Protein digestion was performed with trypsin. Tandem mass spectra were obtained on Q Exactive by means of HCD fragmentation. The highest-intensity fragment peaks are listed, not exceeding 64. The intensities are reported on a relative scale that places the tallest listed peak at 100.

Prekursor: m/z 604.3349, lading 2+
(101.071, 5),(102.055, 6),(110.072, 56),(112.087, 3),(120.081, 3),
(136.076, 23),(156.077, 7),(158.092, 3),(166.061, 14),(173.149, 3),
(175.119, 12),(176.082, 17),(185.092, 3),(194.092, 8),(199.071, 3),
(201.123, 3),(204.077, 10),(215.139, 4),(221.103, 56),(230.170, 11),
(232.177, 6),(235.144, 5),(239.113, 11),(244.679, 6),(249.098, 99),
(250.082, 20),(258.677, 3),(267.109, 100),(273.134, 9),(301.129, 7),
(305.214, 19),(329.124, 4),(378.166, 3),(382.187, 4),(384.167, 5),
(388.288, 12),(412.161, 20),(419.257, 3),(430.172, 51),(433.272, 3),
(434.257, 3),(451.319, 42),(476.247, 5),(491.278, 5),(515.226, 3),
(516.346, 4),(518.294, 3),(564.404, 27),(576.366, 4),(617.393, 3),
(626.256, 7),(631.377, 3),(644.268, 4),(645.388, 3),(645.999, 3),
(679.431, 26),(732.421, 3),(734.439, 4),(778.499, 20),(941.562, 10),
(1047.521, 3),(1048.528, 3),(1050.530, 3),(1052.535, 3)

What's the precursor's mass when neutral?
1206.655 Da. Working: subtract the proton mass 1.00728 from the m/z, then multiply by 2.

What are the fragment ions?
451.319 y1+ | 564.404 y2+ | 679.431 y3+ | 778.499 y4+ | 941.562 y5+ | 267.109 b2+ | 430.172 b3+ | 644.268 b5+ | 249.098 b2-H2O+ | 412.161 b3-H2O+ | 626.256 b5-H2O+ | 102.055 a1+ | 239.113 a2+ | 273.134 int HY-CO | 301.129 int HY | 378.166 int YVD | 515.226 int HYVD | 110.072 Imm-H | 136.076 Imm-Y | 305.214 whole tag

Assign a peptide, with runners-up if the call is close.
EHYVDLK(tmtpro) [secure, 98%]

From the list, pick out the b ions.
b2, b3 and b5.

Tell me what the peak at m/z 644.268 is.
m/z 644.268 represents b5+, namely the first 5 residues (EHYVD), charge 1+.